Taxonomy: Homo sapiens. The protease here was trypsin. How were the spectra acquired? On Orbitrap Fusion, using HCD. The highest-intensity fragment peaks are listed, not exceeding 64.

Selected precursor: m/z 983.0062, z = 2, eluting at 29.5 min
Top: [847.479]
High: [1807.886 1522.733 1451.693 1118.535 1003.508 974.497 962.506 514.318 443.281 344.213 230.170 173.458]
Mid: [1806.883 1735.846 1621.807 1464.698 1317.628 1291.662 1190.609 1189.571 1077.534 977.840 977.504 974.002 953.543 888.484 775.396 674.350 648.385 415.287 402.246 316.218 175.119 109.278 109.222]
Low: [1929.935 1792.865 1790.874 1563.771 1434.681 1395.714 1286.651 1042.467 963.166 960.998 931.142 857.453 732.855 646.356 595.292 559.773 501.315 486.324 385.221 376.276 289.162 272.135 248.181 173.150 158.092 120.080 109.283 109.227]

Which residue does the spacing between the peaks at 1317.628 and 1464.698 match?
Between the peaks lies a gap of 147.070, matching phenylalanine (F), for which the residue mass is 147.068.

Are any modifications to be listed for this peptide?
Yes. Modification list: a TMT 6/10/11-plex tag on the N-terminus and carbamidomethylation on C4.

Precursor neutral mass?
A neutral mass of 1963.998 Da follows from (m/z − 1.00728) × 2.

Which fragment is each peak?
mz,ion
120.080,immonium F
158.092,y1-NH3
175.119,y1
230.170,cleaved tag
272.135,y2-NH3
289.162,y2
316.218,a1
344.213,b1
385.221,y3-NH3
402.246,y3
415.287,a2
443.281,b2
486.324,a3
501.315,y4
514.318,b3
646.356,a4
648.385,y5
674.350,b4
775.396,b5
847.479,y7
888.484,b6
962.506,y8
974.002,parent-H2O^2+
974.497,parent-NH3^2+
1003.508,b7
1077.534,y9
1118.535,b8
1189.571,b9
1190.609,y10
1291.662,y11
1317.628,b10
1434.681,y12-NH3
1451.693,y12
1464.698,b11
1522.733,y13
1563.771,b12
1621.807,y14

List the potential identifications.
  [+229.1629]-NVAC[+57.0215]TLDDAQFVLNR, high